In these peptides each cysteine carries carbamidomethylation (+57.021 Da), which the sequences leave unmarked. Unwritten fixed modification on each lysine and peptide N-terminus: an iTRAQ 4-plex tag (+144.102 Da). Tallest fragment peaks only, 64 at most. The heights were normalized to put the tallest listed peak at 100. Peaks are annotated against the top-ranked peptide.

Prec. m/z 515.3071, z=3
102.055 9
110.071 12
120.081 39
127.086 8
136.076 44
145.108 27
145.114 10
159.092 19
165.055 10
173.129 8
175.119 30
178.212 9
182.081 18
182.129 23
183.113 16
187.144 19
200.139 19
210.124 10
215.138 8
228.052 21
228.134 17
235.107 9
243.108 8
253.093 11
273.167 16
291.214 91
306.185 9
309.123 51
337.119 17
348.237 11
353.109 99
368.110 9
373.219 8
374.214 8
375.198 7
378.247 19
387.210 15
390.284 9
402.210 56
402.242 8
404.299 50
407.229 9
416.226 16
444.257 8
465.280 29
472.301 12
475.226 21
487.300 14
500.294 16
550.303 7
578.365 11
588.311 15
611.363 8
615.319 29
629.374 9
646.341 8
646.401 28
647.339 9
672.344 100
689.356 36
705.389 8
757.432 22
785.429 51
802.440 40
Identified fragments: 291.214 is y1 | 404.299 is y2 | 646.401 is y4 | 273.167 is b1 | 387.210 is b2 | 500.294 is b3 | 615.319 is b4 | 672.344 is b5 | 785.429 is b6 | 629.374 is y4-NH3 | 472.301 is a3 | 757.432 is a6 | 145.108 is tag ion
Putative peptide: QNLDGLLNQLK - near certain
PTMs: only the fixed ones | Formula: C62[13C]6H118N18[15N]2O20 | Precursor mass error: +1.4 ppm | Backbone bonds with an ion: 9 of 10 | From protein: Cytoplasmic dynein 1 heavy chain 1 (Dync1h1, Q9JHU4) | Measured neutral mass: 1542.899 Da

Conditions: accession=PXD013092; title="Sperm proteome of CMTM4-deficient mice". In terms of species, the sample is from Mus musculus. The sample: material: sperm; itraq mix: Cmtm4 knockout and wild type. Enzyme: trypsin. Instrument for these spectra: Q Exactive.